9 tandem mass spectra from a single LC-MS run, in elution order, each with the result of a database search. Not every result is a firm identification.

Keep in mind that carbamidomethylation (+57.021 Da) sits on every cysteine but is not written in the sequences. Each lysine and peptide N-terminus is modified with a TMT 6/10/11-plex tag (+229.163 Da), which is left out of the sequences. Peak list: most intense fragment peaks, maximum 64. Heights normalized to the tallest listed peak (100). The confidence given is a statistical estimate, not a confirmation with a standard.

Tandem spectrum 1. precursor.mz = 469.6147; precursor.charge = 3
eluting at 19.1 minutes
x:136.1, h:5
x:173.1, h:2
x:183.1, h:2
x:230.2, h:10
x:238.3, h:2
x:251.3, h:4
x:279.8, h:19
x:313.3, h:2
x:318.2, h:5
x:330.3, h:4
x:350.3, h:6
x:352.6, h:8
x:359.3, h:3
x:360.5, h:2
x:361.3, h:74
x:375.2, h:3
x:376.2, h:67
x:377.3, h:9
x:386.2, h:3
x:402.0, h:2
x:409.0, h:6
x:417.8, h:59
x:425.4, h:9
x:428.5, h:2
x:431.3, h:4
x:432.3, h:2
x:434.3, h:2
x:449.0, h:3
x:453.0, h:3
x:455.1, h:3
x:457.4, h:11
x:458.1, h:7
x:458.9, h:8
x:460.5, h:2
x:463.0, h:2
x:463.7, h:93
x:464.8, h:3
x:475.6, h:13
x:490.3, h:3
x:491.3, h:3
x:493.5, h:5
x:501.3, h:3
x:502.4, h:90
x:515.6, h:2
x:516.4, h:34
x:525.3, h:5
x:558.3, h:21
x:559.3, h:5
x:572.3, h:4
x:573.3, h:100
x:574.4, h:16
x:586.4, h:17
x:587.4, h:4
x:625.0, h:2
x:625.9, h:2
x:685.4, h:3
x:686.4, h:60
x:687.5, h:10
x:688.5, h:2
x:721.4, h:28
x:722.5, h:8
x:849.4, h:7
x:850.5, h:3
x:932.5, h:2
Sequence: EVDIYT(-18.01)VK 90%
Fragment annotation:
mz,ion
136.1,imm Y
279.8,y3(2+)
361.3,y4(2+)
376.2,y1
377.3,y1 iso1
417.8,y5(2+)
425.4,b5(2+)
457.4,y2-18
463.7,precursor-18(3+)
475.6,y6(2+)
516.4,b7(2+)
558.3,y3
559.3,y3 iso1
573.3,b3
574.4,b3 iso1
686.4,b4
687.5,b4 iso1
721.4,y4
722.5,y4 iso1
849.4,b5
850.5,b5 iso1
932.5,b6

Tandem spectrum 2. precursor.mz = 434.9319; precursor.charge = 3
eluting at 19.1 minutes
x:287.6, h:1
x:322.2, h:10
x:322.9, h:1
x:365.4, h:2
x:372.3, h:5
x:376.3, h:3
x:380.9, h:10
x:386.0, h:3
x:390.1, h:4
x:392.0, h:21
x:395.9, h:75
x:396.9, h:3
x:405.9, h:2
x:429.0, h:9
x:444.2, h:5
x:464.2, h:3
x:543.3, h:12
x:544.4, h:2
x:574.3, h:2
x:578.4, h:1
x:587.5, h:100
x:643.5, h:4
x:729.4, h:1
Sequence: TLVWS(-18.01)EK 25%; alternatively TLVWSE(-18.01)K 15%; alternatively anything else 60%
The doubt is over which residue is modified.
Fragment annotation under the best match:
mz,ion
376.3,y1
380.9,y4(2+)
429.0,precursor-18(3+)
444.2,b2
464.2,b6(2+)
543.3,b3
544.4,b3 iso1
574.3,y3
729.4,b4

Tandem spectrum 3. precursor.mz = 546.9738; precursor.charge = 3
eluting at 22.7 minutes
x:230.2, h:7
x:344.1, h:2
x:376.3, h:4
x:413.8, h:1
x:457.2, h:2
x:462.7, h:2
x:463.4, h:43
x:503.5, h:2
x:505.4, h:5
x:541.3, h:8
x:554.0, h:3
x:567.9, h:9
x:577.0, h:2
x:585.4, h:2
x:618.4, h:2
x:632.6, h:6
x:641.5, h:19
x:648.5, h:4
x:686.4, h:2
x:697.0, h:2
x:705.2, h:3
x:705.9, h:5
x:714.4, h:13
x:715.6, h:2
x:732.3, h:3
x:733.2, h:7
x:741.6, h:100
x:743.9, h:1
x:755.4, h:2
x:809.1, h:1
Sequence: NLQEVLGEEK with a sodium ion in place of a proton (+21.982 Da); the site is not settled 90%
Fragment annotation:
mz,ion
376.3,y1
463.4,y6(2+)
505.4,y2
541.3,precursor-18(3+)
567.9,b8(2+)
585.4,b3
632.6,b9(2+)
648.5,y9(2+)
686.4,a4
714.4,b4
715.6,b4 iso1

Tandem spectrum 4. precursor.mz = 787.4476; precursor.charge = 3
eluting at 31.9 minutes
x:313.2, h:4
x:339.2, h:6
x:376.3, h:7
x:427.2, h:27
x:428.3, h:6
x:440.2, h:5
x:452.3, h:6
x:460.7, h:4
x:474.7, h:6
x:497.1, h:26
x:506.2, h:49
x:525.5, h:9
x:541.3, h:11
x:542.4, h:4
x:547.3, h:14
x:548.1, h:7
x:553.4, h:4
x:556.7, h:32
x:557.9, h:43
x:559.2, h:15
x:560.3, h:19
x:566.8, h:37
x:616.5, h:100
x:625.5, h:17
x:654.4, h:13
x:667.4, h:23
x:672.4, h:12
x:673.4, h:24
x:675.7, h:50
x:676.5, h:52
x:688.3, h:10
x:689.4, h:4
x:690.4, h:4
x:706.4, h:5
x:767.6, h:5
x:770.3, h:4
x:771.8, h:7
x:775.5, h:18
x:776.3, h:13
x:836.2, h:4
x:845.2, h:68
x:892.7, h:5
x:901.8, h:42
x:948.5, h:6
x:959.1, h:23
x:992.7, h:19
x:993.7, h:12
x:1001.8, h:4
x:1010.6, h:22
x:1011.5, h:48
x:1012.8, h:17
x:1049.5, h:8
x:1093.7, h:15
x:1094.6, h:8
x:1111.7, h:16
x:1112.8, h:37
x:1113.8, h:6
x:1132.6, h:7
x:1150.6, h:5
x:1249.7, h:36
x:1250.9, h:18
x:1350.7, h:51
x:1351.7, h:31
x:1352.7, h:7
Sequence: LSGSNPYTTVTPQIINS(-18.01)K 90%
Fragment annotation:
mz,ion
376.3,y1
427.2,y2-18
506.2,y7(2+)
525.5,b8(2+)
541.3,y3-18
542.4,y3-18 iso1
556.7,y8(2+)
559.2,y3
566.8,b9-18(2+)
616.5,b10-18(2+)
625.5,b10(2+)
654.4,y4-18
672.4,y4
675.7,b11(2+)
688.3,b5
689.4,b5 iso1
836.2,b14-18(2+)
845.2,b14(2+)
892.7,b15-18(2+)
901.8,b15(2+)
948.5,b7
992.7,y7-18
993.7,y7-18 iso1
1010.6,y7
1049.5,b8
1093.7,y8-18
1094.6,y8-18 iso1
1111.7,y8
1132.6,b9-18
1150.6,b9
1249.7,b10
1350.7,b11
1351.7,b11 iso1

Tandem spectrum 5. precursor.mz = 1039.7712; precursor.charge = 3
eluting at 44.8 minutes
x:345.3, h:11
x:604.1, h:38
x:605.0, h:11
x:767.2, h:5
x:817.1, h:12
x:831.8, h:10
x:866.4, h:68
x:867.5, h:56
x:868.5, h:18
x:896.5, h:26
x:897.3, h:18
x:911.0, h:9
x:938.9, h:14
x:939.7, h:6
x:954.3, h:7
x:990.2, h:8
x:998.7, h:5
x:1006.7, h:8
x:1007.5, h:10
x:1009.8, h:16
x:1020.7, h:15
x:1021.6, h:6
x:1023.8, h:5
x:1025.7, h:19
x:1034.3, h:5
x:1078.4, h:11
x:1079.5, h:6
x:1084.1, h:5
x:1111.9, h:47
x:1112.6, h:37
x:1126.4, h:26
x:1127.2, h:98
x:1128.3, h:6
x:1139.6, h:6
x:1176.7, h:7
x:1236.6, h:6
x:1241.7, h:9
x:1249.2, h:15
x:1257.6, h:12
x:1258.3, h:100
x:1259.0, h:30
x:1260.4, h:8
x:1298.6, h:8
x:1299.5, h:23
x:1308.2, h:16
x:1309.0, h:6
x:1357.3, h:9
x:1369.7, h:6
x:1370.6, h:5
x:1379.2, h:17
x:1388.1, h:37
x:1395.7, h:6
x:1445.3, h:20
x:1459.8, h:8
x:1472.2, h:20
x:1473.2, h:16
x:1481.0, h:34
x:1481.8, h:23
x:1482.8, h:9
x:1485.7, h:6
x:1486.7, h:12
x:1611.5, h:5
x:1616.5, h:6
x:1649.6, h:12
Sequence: no reliable match

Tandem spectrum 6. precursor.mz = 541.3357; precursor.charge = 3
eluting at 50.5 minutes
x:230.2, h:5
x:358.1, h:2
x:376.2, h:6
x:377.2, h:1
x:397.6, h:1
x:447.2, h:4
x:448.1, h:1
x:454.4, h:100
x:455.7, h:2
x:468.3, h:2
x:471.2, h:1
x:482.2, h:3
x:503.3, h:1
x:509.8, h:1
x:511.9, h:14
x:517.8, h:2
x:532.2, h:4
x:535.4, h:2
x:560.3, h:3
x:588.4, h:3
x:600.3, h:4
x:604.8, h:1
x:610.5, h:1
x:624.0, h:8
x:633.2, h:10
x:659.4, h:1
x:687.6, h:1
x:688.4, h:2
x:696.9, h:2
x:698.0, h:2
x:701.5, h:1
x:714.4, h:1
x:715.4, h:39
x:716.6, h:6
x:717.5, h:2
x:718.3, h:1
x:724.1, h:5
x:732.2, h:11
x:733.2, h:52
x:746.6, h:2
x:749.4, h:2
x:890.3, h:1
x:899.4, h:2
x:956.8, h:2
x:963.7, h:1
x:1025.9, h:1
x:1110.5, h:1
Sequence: no peptide assigned

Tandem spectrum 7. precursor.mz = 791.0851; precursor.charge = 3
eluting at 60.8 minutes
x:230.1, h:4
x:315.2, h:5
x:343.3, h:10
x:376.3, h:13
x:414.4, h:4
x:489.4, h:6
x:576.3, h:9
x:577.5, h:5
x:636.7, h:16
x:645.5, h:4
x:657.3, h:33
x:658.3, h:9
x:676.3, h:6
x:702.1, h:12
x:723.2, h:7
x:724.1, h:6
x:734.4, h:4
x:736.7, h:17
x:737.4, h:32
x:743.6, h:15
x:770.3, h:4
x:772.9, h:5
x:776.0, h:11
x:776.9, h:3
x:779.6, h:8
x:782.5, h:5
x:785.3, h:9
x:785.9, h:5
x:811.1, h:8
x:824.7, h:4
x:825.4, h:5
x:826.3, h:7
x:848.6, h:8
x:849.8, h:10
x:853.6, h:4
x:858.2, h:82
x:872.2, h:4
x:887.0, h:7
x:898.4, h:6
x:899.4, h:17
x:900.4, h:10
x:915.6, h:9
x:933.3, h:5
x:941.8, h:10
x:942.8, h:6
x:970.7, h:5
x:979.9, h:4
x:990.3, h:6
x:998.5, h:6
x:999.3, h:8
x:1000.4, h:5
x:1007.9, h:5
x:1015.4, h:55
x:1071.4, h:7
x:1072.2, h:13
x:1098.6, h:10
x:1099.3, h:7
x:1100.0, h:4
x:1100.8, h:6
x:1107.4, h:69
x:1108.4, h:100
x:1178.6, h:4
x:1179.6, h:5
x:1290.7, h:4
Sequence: none found

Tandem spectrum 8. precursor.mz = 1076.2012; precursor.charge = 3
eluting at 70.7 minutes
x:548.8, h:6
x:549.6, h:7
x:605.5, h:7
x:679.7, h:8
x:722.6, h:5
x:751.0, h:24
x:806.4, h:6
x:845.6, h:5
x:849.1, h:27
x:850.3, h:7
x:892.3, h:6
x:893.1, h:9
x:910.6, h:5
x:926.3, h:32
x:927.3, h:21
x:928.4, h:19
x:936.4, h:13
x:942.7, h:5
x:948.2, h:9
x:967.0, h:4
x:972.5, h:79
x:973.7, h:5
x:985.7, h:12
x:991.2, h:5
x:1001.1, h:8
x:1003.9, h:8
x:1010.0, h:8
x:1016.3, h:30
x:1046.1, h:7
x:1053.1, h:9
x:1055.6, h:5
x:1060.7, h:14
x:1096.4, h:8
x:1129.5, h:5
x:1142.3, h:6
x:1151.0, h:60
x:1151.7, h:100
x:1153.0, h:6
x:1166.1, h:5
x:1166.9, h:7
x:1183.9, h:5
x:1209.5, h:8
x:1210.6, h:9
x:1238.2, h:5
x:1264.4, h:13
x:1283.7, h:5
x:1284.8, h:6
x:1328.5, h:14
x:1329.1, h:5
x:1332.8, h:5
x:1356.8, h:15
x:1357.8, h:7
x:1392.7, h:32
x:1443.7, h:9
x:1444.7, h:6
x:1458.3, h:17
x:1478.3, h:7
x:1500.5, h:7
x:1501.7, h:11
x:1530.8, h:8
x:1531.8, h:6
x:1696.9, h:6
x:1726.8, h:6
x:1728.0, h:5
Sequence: VSYPLCFIFSSPVGCKPEQQMMY 99%
Fragment annotation:
mz,ion
751.0,y10(2+)
849.1,y12(2+)
926.3,y7
927.3,y7 iso1
936.4,y14(2+)
972.5,b15(2+)
1096.4,b7
1151.0,b16(2+)
1209.5,b8
1210.6,y18-18(2+)
1264.4,b18(2+)
1283.7,y8
1328.5,b19(2+)
1356.8,b9
1357.8,b9 iso1
1392.7,b20(2+)
1443.7,y9 or b10
1500.5,y10
1530.8,b11
1531.8,b11 iso1
1696.9,y12
1726.8,b13
1728.0,b13 iso1

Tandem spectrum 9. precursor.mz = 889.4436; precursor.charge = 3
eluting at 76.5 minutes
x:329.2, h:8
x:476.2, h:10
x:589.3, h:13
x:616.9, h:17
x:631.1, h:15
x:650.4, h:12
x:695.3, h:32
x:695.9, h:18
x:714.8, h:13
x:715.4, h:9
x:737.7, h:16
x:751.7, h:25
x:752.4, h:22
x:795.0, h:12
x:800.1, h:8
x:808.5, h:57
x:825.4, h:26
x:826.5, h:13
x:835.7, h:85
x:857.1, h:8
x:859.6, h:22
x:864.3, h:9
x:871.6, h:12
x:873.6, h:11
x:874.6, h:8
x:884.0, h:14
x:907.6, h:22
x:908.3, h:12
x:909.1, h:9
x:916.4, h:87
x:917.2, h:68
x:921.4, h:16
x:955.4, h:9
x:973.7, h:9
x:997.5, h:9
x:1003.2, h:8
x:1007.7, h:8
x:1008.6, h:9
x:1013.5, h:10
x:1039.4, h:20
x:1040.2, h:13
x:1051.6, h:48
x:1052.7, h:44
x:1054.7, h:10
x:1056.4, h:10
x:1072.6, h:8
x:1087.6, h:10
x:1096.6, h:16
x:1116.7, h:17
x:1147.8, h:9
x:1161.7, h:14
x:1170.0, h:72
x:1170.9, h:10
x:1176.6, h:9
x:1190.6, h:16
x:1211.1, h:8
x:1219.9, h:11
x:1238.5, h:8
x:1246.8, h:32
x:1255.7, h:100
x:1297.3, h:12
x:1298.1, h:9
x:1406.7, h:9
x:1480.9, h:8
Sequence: unidentified

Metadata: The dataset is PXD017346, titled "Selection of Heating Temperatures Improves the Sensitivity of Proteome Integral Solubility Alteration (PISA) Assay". organism=Homo sapiens. The study evaluates how the choice of heating temperatures affects the sensitivity of the proteome integral solubility alteration (PISA) thermal shift assay. Human cell line lysate was treated with a ligand (here 10 mM NAD) or control, heated at selected temperatures (52 and 54 °C), and the soluble fractions were compared by TMT-based quantitative proteomics. Sample conditions: material: cell line lysate. Protein cleavage by trypsin. Acquisition: CID on Orbitrap Fusion. Low-resolution MS/MS; allow 0.5 m/z on fragment masses.